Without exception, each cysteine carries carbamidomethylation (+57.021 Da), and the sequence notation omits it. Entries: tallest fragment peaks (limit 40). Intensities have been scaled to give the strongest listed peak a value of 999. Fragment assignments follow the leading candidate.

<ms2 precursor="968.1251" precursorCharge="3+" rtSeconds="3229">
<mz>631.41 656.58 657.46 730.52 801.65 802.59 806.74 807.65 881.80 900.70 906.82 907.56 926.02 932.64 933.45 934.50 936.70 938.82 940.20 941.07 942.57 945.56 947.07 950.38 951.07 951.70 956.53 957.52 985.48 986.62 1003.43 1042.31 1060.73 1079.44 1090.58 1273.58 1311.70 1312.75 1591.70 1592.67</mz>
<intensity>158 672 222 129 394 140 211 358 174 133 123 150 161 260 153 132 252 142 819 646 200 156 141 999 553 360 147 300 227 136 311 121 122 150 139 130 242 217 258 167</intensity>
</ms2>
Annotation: y6 (631.41); y13^2+ (656.58); y7 (730.52); y8 (801.65); y8 M+1 (802.59); y16^2+ (806.74); b17-H2O^2+ or y9 (900.70); y18^2+ (906.82); y19^2+ (950.38); y10 (957.52); b9-H2O (985.48); b9-H2O M+1 (986.62); b9 (1003.43); y22^2+ (1079.44); b10 (1090.58); y13 (1311.70); y13 M+1 (1312.75); b15 (1591.70); b15 M+1 (1592.67)
Top hit: TAYSCYGTVSSLN(+0.98)GEPEQGVAVEAVGQK (confidence 0.80) or TAYSCYGTVSSLNGEPEQGVAVEAVGQK with an M+1 precursor (confidence 0.05)
Protein: BOS complex subunit NOMO1 (Nomo1, Q6GQT9)
Species: Mus musculus

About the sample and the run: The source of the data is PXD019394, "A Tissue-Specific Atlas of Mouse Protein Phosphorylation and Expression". Species of origin: Mus musculus. The sample: run type: fraction series; material: brain; extract: whole proteome, in-gel tryptic digest; fraction: 4. The peptides come from proteins digested with trypsin. For these measurements the instrument was LTQ Orbitrap and fragmentation was done by CID. MS2 resolution: low (0.5 m/z tolerance).